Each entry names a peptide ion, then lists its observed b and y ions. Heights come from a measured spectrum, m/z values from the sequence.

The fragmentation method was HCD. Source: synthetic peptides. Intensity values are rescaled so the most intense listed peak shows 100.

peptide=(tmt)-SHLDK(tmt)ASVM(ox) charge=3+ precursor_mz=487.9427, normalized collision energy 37
- <166.05, 71> y1
- <227.63, 17> b2(2+)
- <265.12, 15> y2
- <284.18, 8> b3(2+)
- <317.20, 17> b1
- <341.69, 75> b4(2+)
- <454.26, 100> b2
- <520.32, 45> b5(2+)
- <555.84, 50> b6(2+)
- <567.35, 9> b3
- <599.35, 74> b7(2+)
- <648.89, 6> b8(2+)
- <682.37, 36> b4
- <780.45, 2> y5
- <895.48, 3> y6

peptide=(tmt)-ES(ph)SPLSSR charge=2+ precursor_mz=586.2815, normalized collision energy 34
- <175.12, 100> y1
- <262.15, 38> y2
- <349.18, 18> y3
- <359.21, 48> b1
- <526.21, 23> b2
- <559.32, 54> y5
- <613.24, 13> b3
- <646.35, 96> y6
- <823.38, 15> b5

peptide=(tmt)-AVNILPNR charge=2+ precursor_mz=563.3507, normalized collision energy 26
- <175.12, 43> y1
- <289.16, 2> y2
- <301.21, 27> b1
- <386.21, 21> y3
- <400.28, 21> b2
- <499.30, 17> y4
- <514.32, 16> b3
- <612.38, 7> y5
- <627.40, 41> b4
- <726.43, 25> y6
- <740.49, 100> b5
- <825.49, 24> y7
- <951.58, 26> b7

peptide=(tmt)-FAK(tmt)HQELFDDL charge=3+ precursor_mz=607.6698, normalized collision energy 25
- <132.10, 13> y1
- <247.13, 32> y2
- <362.16, 13> y3
- <403.27, 6> b3(2+)
- <471.80, 52> b4(2+)
- <509.22, 16> y4
- <535.83, 39> b5(2+)
- <600.35, 81> b6(2+)
- <622.31, 10> y5
- <656.89, 100> b7(2+)
- <730.43, 45> b8(2+)
- <787.94, 42> b9(2+)
- <845.45, 52> b10(2+)

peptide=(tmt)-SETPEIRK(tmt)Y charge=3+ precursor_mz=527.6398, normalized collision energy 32
- <182.08, 2> y1
- <317.20, 1> b1
- <404.77, 100> y4(2+)
- <446.24, 10> b2
- <517.81, 4> y6(2+)
- <521.79, 4> b7(2+)
- <539.34, 11> y2
- <547.29, 19> b3
- <568.34, 14> y7(2+)
- <632.86, 3> y8(2+)
- <773.39, 58> b5
- <886.47, 1> b6
- <1034.62, 1> y6

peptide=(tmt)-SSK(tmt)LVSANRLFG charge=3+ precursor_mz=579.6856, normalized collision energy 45
- <223.11, 44> y2
- <317.20, 35> b1
- <381.25, 62> b3(2+)
- <404.23, 21> b2
- <437.79, 100> b4(2+)
- <487.33, 86> b5(2+)
- <492.29, 14> y4
- <530.84, 89> b6(2+)
- <566.36, 38> b7(2+)
- <623.38, 75> b8(2+)
- <667.41, 5> y10(2+)
- <677.37, 17> y6
- <710.93, 11> y11(2+)
- <761.49, 6> b3
- <764.40, 54> y7
- <863.47, 36> y8
- <976.56, 27> y9

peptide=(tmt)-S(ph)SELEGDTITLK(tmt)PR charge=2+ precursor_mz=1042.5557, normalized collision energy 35
- <175.12, 26> y1
- <272.17, 45> y2
- <397.17, 19> b1
- <529.35, 13> y7(2+)
- <613.24, 10> b3
- <629.43, 18> y3
- <726.33, 13> b4
- <736.44, 8> y11(2+)
- <742.51, 8> y4
- <843.56, 16> y5
- <844.48, 12> y13(2+)
- <956.65, 14> y6
- <1027.42, 14> b7
- <1057.69, 100> y7
- <1229.74, 46> y9
- <1358.78, 18> y10
- <1471.87, 21> y11
- <1687.94, 19> y13

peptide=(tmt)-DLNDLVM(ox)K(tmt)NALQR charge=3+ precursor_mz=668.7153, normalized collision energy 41
- <175.12, 35> y1
- <303.18, 5> y2
- <345.20, 35> b1
- <416.26, 4> y3
- <458.28, 13> b2
- <479.80, 6> y6(2+)
- <487.30, 5> y4
- <572.32, 15> b3
- <601.34, 10> y5
- <687.35, 100> b4
- <759.42, 2> b9(2+)
- <794.94, 2> b10(2+)
- <800.44, 34> b5
- <830.47, 1> y12(2+)
- <899.50, 16> b6
- <915.51, 1> b12(2+)
- <958.60, 3> y6

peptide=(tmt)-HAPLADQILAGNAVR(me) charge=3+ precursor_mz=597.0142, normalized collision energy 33
- <189.13, 12> y1
- <219.64, 2> b2(2+)
- <268.16, 16> b3(2+)
- <288.20, 2> y2
- <324.71, 30> b4(2+)
- <357.72, 1> y7(2+)
- <359.24, 3> y3
- <360.22, 23> b5(2+)
- <367.23, 12> b1
- <417.74, 50> b6(2+)
- <438.27, 48> b2
- <473.28, 8> y4
- <481.77, 100> b7(2+)
- <530.30, 60> y5
- <535.32, 2> b3
- <538.31, 23> b8(2+)
- <594.85, 2> b9(2+)
- <601.34, 79> y6
- <648.40, 14> b4
- <714.43, 84> y7
- <719.44, 12> b5
- <827.51, 15> y8
- <834.47, 21> b6
- <955.57, 2> y9
- <962.53, 20> b7
- <1070.60, 2> y10
- <1075.61, 3> b8

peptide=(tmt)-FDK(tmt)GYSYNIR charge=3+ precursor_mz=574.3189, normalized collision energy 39
- <175.12, 100> y1
- <288.20, 10> y2
- <377.24, 12> b1
- <402.25, 6> y3
- <425.27, 10> b3(2+)
- <453.78, 22> b4(2+)
- <492.27, 51> b2
- <535.31, 37> b5(2+)
- <565.31, 15> y4
- <578.82, 71> b6(2+)
- <615.35, 67> y8(2+)
- <652.34, 13> y5
- <660.36, 39> b7(2+)
- <672.86, 24> y9(2+)
- <717.38, 91> b8(2+)
- <773.92, 35> b9(2+)
- <815.40, 4> y6
- <872.43, 13> y7

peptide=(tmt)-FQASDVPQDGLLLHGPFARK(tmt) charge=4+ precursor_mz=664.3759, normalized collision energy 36
- <347.88, 2> y7(3+)
- <376.28, 12> y1
- <377.24, 4> b1
- <452.78, 10> y6(2+)
- <505.30, 10> b2
- <521.31, 21> y7(2+)
- <576.33, 8> b3
- <577.85, 17> y8(2+)
- <593.35, 17> y14(3+)
- <634.40, 19> y9(2+)
- <663.37, 4> b4
- <690.94, 4> y10(2+)
- <719.45, 29> y11(2+)
- <760.41, 2> b19(3+)
- <776.96, 38> y12(2+)
- <778.39, 100> b5
- <840.99, 15> y13(2+)
- <847.54, 2> y5
- <877.46, 40> b6
- <889.52, 31> y14(2+)
- <904.56, 10> y6
- <1041.62, 8> y7
- <1154.70, 4> y8